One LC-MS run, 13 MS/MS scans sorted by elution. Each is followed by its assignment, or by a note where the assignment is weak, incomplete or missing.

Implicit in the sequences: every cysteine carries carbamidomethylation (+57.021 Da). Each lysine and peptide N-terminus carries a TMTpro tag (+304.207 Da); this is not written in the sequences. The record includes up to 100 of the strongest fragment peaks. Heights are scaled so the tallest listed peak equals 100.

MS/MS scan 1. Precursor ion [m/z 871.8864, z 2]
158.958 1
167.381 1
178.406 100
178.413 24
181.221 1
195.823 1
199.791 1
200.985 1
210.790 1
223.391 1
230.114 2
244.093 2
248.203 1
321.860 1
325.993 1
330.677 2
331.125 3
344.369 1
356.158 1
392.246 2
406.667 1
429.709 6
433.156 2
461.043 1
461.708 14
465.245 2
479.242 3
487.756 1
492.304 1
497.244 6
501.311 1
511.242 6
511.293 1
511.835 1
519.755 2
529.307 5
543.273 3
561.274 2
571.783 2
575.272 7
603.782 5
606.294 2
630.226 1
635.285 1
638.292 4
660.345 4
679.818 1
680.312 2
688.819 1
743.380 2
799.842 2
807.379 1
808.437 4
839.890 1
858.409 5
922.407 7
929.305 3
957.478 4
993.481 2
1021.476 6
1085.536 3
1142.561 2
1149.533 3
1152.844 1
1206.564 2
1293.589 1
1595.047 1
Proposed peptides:
#1 SHMM(ox)DVQGSTQDS | 98%
Modifications: oxidation on M4; Precursor mass error: +0.6 ppm; Backbone bonds with an ion: 9 of 12; From protein: Protein disulfide-isomerase A4 (PDIA4, P13667); Position in protein: 371-383; Organism: Homo sapiens; Precursor neutral mass: 1741.758 Da
Matched peaks: y3-H2O 331.125; b1 392.246; y4-NH3 433.156; a2 501.311; b6++ 511.242; b2-H2O 511.293; b2 529.307; b7++ 575.272; b8++ 603.782; b9-H2O++ 638.292; b3 660.345; b10-H2O++ 688.819; b4-CH4SO 743.380; b4 807.379; prec-CH4SO++ 839.890; b5-CH4SO 858.409; b5 922.407; b6-CH4SO 957.478; a6 993.481; b6 1021.476; b7-CH4SO 1085.536; b8-CH4SO 1142.561; b7 1149.533; b8 1206.564; b9 1293.589

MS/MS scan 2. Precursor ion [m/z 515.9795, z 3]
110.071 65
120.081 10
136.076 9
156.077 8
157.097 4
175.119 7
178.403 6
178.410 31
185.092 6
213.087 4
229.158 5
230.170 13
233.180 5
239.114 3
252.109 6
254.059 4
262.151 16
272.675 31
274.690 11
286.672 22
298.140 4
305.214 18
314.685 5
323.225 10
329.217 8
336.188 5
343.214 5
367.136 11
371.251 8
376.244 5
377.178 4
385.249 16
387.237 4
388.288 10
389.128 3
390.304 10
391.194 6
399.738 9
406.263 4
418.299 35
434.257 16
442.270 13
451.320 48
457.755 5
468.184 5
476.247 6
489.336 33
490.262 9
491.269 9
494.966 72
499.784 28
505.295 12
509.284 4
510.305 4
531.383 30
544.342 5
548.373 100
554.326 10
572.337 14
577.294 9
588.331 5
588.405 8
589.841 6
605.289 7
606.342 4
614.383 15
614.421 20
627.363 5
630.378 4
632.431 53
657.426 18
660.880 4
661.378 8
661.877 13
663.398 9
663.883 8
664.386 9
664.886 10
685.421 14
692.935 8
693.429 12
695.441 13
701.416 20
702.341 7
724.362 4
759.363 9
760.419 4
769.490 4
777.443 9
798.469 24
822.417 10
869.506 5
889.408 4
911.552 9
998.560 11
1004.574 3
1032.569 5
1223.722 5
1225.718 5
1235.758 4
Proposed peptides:
#1 LLTHNDPK | 99%
Modifications: only the fixed ones; Precursor mass error: -0.3 ppm; Backbone bonds with an ion: 7 of 7; From protein: Glutamate--cysteine ligase regulatory subunit (GCLM, P48507); Position in protein: 211-218; Organism: Homo sapiens; Precursor neutral mass: 1544.917 Da
Matched peaks: immonium H 110.071; y2++ 274.690; cleaved tag 305.214; int. HND 367.136; b4-H2O++ 376.244; b4++ 385.249; a1 390.304; b1 418.299; b5++ 442.270; y1 451.320; y5++ 457.755; int. THND 468.184; b6-NH3++ 491.269; b6++ 499.784; prec-NH3+++ 510.305; b2 531.383; y2 548.373; b3-H2O 614.421; b3 632.431; y3 663.398; y4-NH3 760.419; b4 769.490; y4 777.443; b6 998.560

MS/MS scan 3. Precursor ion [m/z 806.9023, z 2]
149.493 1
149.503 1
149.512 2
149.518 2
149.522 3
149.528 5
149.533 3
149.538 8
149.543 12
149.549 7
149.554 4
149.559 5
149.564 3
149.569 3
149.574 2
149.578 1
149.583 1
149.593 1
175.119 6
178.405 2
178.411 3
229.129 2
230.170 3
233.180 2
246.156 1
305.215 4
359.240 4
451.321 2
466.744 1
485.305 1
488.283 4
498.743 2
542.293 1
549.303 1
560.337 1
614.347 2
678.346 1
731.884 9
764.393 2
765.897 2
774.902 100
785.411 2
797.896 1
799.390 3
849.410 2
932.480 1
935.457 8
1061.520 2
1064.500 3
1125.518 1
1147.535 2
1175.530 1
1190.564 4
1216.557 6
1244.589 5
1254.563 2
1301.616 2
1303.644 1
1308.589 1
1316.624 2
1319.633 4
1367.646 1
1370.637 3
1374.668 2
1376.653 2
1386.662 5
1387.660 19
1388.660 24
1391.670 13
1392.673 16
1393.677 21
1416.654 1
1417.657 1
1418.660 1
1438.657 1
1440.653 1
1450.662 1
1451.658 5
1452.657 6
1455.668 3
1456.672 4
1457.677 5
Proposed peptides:
#1 PM(ox)EGNFEEIAR | 90%
Modifications: oxidation on M2; Precursor mass error: +0.8 ppm; Backbone bonds with an ion: 7 of 10; From protein: DNA damage-binding protein 1 (DDB1, Q16531); Position in protein: 937-947; Organism: Homo sapiens; Precursor neutral mass: 1611.790 Da
Matched peaks: y1 175.119; y2-NH3 229.129; y2 246.156; cleaved tag 305.215; y3 359.240; b2-CH4SO 485.305; y4 488.283; b2 549.303; b3-CH4SO 614.347; b3 678.346; y6 764.393; prec-CH4SO++ 774.902; b5-CH4SO 785.411; prec-H2O++ 797.896; b5 849.410; b6-CH4SO 932.480; y8 935.457; b7-CH4SO 1061.520; y9 1064.500; b7 1125.518; y10-CH4SO 1147.535; b8-CH4SO 1190.564; b8 1254.563; b9-CH4SO 1303.644; b9 1367.646

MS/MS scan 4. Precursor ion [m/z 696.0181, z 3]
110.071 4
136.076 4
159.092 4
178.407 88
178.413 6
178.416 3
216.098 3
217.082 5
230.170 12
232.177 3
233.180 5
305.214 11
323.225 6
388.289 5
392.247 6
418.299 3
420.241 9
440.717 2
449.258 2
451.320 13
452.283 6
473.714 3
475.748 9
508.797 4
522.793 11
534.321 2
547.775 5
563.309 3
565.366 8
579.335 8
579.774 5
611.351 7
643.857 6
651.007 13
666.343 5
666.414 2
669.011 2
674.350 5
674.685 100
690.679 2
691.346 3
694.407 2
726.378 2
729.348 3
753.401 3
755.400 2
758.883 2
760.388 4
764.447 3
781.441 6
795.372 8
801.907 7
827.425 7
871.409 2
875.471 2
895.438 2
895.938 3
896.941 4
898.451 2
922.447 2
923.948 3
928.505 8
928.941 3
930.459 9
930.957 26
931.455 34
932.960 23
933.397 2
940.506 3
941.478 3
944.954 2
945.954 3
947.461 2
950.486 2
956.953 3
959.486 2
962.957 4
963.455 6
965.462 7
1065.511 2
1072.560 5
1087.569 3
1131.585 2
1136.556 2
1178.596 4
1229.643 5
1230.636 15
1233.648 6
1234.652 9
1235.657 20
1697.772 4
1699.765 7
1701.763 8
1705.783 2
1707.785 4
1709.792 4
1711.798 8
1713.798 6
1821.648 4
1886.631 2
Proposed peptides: no confident match
Precursor neutral mass: 2085.032 Da

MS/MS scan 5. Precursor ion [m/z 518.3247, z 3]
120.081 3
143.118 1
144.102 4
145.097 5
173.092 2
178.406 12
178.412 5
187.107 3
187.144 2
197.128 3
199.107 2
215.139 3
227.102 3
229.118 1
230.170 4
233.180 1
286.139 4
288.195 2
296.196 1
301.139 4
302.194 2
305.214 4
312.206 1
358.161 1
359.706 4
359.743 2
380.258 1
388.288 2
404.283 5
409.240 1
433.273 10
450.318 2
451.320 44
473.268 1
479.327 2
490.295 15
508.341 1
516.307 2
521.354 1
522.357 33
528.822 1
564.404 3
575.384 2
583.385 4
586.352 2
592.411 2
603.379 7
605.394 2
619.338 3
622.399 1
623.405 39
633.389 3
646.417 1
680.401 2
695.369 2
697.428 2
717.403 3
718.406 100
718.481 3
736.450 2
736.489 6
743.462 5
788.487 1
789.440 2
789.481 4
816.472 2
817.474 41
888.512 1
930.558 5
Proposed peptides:
#1 QGLDVLTAK | 99%
Modifications: only the fixed ones; Precursor mass error: +2.7 ppm; Backbone bonds with an ion: 8 of 8; From protein: Vinculin (VCL, P18206); Position in protein: 358-366; Organism: Homo sapiens; Precursor neutral mass: 1551.952 Da
Matched peaks: int. TA-CO 145.097; int. TA 173.092; int. LT-CO 187.144; int. LT-H2O 197.128; int. LT 215.139; int. LD 229.118; int. GLD 286.139; cleaved tag 305.214; y3++ 312.206; y4-H2O++ 359.743; b1 433.273; y1 451.320; b2-NH3 473.268; b2 490.295; y2 522.357; a3 575.384; b3-NH3 586.352; b3 603.379; y3-H2O 605.394; y3 623.405; b4 718.406; y4-H2O 718.481; y4 736.489; a5 789.481; b5 817.474; b6 930.558

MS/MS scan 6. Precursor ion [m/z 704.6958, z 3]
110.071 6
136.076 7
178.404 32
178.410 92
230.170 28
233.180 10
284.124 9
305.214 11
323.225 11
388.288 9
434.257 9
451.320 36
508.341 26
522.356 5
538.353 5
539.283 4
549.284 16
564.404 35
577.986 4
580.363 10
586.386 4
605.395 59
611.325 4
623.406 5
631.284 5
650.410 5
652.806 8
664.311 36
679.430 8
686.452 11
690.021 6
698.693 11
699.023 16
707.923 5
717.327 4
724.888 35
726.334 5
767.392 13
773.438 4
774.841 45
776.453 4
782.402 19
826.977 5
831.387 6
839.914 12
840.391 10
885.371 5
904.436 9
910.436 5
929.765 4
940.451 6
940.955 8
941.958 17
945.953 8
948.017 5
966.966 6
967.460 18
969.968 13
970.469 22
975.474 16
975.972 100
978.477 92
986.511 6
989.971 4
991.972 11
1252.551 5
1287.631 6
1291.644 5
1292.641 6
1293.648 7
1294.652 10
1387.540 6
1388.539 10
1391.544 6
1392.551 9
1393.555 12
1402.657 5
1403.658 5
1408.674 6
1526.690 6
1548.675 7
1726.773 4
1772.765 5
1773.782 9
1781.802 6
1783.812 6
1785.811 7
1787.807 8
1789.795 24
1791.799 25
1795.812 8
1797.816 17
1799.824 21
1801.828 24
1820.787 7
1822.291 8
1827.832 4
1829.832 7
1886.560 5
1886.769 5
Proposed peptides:
#1 EDDLNSFNATDLK plus a sodium ion in place of a proton (+21.982 Da), site not determined | 90%
From protein: Leukotriene A-4 hydrolase (LTA4H, P09960); Position in protein: 481-493; Organism: Homo sapiens; Precursor neutral mass: 2111.066 Da
Matched peaks: cleaved tag 305.214; b1 434.257; y1 451.320; b2 549.284; y2 564.404; y8++ 611.325; b3 664.311; prec-H2O+++ 698.693; prec-NH3+++ 699.023; y10++ 724.888; y11++ 782.402; y12++ 839.914; b6 978.477; b11 1548.675

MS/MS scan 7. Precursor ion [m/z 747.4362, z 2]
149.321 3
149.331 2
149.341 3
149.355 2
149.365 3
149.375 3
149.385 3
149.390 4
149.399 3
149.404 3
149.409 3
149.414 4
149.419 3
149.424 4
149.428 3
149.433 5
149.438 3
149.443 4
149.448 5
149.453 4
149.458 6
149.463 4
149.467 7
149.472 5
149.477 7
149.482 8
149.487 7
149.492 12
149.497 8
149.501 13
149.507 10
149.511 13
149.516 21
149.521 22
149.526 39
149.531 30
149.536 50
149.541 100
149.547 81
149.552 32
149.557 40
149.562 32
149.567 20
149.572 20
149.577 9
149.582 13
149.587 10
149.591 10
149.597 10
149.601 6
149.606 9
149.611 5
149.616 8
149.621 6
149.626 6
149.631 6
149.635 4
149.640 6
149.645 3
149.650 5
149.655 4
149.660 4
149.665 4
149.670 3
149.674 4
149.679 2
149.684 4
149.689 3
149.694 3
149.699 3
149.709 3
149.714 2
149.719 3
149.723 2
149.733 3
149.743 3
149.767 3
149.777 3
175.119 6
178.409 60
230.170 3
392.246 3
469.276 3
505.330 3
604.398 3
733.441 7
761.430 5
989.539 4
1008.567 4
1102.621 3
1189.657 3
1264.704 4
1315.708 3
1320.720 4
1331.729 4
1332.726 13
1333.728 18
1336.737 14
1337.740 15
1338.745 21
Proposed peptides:
#1 SIVEFQPTLR | 65%
#2 another sequence or form | 35%
Precursor neutral mass: 1492.858 Da
Matched peaks: y1 175.119; b1 392.246; y4-NH3 469.276; b2 505.330; b3 604.398; b4 733.441; y6 761.430; y8 989.539; b6 1008.567; y9 1102.621

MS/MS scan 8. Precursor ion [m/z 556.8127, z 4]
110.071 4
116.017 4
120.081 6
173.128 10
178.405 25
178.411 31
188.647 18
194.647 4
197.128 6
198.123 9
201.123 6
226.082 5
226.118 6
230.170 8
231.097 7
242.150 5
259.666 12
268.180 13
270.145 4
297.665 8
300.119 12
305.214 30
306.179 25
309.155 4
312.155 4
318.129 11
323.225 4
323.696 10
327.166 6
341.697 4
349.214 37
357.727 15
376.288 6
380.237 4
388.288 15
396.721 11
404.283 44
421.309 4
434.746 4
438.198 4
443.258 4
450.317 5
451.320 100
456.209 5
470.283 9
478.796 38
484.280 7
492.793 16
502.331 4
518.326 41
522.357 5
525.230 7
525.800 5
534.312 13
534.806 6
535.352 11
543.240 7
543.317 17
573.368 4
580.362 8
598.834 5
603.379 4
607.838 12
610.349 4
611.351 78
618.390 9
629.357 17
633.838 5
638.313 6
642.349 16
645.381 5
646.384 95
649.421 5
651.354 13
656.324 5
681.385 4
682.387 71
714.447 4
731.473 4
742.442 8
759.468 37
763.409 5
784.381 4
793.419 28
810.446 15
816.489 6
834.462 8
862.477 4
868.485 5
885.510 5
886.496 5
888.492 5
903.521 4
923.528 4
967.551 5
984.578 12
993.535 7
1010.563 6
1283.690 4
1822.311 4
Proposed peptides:
#1 VNQIGS(-h2o)VTESLQACK | 60%
#2 VNQIGS(-h2o)VTESIQACK | 25%
#3 another sequence or form | 15%
Mass alone cannot separate the I and L versions.
Precursor neutral mass: 2223.222 Da
Matched peaks (best match): int. VT-CO 173.128; int. VT 201.123; int. GS(-h2o)V 226.118; int. TE 231.097; int. QI 242.150; int. S(-h2o)VT 270.145; y2-NH3++ 297.665; int. TES-H2O 300.119; cleaved tag 305.214; y2++ 306.179; int. TES 318.129; int. GS(-h2o)VT 327.166; y3++ 341.697; a1 376.288; b1 404.283; y1 451.320; b2 518.326; y2 611.351; a3 618.390; b3-NH3 629.357; b3 646.384; y3 682.387; a4 731.473; b4-NH3 742.442; b4 759.468; y4-NH3 793.419; y4 810.446; b5 816.489; b6-NH3 868.485; b6 885.510; y5 923.528; b7-NH3 967.551; b7 984.578; y6-NH3 993.535; y6 1010.563; b10-H2O 1283.690

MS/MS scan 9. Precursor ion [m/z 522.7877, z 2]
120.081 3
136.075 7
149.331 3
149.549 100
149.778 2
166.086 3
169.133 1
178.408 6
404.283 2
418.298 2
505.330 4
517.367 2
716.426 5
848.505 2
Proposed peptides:
#1 LSPGGYF | 80%
#2 another sequence or form | 20%
Precursor neutral mass: 1043.561 Da
Matched peaks: immonium F 120.081; immonium Y 136.075; y1 166.086; b1 418.298; b2 505.330; b5 716.426

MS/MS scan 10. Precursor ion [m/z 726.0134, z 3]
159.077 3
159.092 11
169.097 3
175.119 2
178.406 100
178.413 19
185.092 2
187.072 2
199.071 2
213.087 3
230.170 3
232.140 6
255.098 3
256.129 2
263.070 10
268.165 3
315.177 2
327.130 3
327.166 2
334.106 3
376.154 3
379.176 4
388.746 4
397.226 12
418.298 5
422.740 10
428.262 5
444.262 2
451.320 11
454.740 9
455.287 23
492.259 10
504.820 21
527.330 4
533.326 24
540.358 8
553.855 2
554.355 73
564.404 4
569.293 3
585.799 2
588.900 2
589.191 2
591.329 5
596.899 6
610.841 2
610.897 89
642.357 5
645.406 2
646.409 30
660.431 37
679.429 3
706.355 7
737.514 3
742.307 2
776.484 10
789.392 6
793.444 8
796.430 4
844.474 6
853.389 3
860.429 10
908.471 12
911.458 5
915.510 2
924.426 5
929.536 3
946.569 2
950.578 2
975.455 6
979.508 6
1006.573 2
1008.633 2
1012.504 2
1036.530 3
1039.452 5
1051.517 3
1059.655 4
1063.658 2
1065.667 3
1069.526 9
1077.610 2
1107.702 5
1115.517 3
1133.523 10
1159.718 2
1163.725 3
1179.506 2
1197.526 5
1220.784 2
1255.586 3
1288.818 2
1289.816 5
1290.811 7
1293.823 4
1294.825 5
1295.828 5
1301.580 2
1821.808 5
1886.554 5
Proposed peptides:
#1 LDLM(ox)DAGTDAMDVLM(diox)GR | 20%
#2 LDLM(ox)DAGTDAM(diox)DVLMGR | 15%
#3 another sequence or form | 65%
The peaks do not settle the modification site.
Precursor neutral mass: 2175.018 Da
Matched peaks (best match): y1 175.119; y2 232.140; b1 418.298; b2 533.326; b3 646.409; b4 793.444; b5-CH4SO 844.474; y7 853.389; b5 908.471; b6-CH4SO 915.510; y8 924.426; b6 979.508; b7 1036.530; y9 1039.452; y11-H2O 1179.506; y11 1197.526

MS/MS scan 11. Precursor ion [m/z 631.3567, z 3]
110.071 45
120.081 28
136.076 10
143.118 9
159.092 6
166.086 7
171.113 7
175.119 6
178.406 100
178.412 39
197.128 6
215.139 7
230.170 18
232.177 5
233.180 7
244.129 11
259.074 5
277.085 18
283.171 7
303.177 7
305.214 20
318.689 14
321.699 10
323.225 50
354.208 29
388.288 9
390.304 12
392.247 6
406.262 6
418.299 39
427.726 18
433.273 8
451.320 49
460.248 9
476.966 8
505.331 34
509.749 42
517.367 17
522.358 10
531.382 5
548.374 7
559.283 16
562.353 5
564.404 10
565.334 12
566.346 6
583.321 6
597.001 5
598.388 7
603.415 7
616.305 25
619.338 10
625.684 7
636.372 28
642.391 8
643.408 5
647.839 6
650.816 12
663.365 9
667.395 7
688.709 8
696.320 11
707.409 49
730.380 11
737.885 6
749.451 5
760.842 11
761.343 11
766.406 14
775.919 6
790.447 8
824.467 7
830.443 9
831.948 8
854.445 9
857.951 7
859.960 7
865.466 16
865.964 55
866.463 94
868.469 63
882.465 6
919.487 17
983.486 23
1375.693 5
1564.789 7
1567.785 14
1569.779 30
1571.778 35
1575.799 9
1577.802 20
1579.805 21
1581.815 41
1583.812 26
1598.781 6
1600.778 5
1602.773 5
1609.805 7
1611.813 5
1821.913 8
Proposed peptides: not identified
Precursor neutral mass: 1891.048 Da

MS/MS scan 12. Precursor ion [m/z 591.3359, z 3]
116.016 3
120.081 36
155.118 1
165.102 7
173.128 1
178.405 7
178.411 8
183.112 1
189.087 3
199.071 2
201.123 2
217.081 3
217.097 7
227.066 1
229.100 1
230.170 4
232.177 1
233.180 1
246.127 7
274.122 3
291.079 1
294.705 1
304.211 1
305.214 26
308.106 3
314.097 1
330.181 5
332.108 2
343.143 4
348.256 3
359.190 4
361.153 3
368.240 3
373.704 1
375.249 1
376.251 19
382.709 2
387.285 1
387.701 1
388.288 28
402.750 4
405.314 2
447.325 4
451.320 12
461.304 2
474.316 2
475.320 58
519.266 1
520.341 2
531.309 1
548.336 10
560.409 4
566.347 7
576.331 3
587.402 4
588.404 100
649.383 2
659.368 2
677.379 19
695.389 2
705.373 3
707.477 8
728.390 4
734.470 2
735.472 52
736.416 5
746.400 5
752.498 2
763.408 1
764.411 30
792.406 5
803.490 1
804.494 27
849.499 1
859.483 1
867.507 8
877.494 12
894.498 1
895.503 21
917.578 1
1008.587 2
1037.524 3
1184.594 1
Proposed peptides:
#1 AVLFCLSED(-h2o)K | 50%
#2 AVLFCLSE(-h2o)DK | 30%
#3 AVLFCLS(-h2o)EDK | 10%
The peaks do not settle the modification site.
From protein: Cofilin-1 (CFL1, P23528); Position in protein: 35-44; Organism: Homo sapiens; Precursor neutral mass: 1770.986 Da
Matched peaks (best match): immonium F 120.081; int. LS-CO 173.128; int. LS-H2O 183.112; int. SE-CO 189.087; int. ED(-h2o)-CO 199.071; int. LS 201.123; int. SE 217.081; int. ED(-h2o) 227.066; int. CL-CO 246.127; int. CL 274.122; cleaved tag 305.214; int. FC 308.106; int. SED(-h2o) 314.097; int. CLS-H2O 343.143; a1 348.256; int. CLS 361.153; y4-H2O++ 373.704; b1 376.251; y4++ 382.709; a2 447.325; y1 451.320; b2 475.320; y6++ 519.266; y2-NH3 531.309; y2 548.336; a3 560.409; b3 588.404; y3-H2O 659.368; y3 677.379; a4 707.477; b4 735.472; y4-H2O 746.400; y4 764.411; y5-H2O 859.483; a5 867.507; y5 877.494; b5 895.503; b6 1008.587; y6 1037.524; y7 1184.594

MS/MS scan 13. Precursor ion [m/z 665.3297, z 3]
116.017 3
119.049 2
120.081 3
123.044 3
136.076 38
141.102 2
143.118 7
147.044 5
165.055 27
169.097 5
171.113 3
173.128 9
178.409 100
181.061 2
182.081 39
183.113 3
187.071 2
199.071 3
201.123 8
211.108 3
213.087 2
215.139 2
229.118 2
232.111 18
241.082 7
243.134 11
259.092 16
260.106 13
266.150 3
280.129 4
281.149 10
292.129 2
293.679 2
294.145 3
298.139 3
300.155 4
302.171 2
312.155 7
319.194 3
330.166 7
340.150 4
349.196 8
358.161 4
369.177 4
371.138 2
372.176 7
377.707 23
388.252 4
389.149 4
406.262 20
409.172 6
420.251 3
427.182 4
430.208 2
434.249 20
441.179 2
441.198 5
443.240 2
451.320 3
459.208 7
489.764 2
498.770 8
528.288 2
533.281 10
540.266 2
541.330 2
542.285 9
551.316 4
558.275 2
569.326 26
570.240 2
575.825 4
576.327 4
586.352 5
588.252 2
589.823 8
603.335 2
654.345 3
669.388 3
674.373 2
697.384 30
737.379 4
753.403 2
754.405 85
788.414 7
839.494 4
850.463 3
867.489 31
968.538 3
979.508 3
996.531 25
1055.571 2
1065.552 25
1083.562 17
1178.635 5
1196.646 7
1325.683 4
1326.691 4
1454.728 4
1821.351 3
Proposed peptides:
#1 TYQGLESLEEVCVY | 99%
Modifications: only the fixed ones; Precursor mass error: -0.1 ppm; Backbone bonds with an ion: 13 of 13; From protein: Cysteine and histidine-rich domain-containing protein 1 (CHORDC1, Q9UHD1); Position in protein: 165-178; Organism: Homo sapiens; Precursor neutral mass: 1992.967 Da
Matched peaks: immonium Y 136.076; int. GL-CO 143.118; int. GL 171.113; int. SL-CO 173.128; y1 182.081; int. SL-H2O 183.113; int. SL 201.123; int. EV-H2O 211.108; int. LE-CO 215.139; int. EV 229.118; int. VC-CO 232.111; int. EE-H2O 241.082; int. LE 243.134; int. EE 259.092; int. VC 260.106; y2 281.149; int. YQ 292.129; int. GLE 300.155; int. LES-H2O 312.155; int. LES 330.166; int. EEV-H2O 340.150; int. EEV 358.161; int. EVC-H2O 371.138; int. LEE 372.176; int. EVC 389.149; b1 406.262; y3 441.179; int. ESLE 459.208; a2 541.330; b2-H2O 551.316; b2 569.326; a3 669.388; b3 697.384; b4-NH3 737.379; b4 754.405; a5 839.494; b5-NH3 850.463; b5 867.489; a6 968.538; b6-NH3 979.508; b6 996.531; a7 1055.571; b7-H2O 1065.552; b7 1083.562; b8-H2O 1178.635; b8 1196.646; b9 1325.683; b9 iso1 1326.691; b10 1454.728

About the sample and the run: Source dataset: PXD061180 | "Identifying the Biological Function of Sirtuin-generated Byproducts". This one is from Homo sapiens. Conditions of this sample: strain: HCT116; material: cell lysate; extract: soluble fraction after 48-58 °C heat gradient; multiplexed treatments: water control, O-acetyl-ADP-ribose, ADP-ribose, nicotinamide, NAD, AMP (1 mM each). Cleaved with trypsin. Fragmentation by HCD; spectra measured on Orbitrap Fusion Lumos.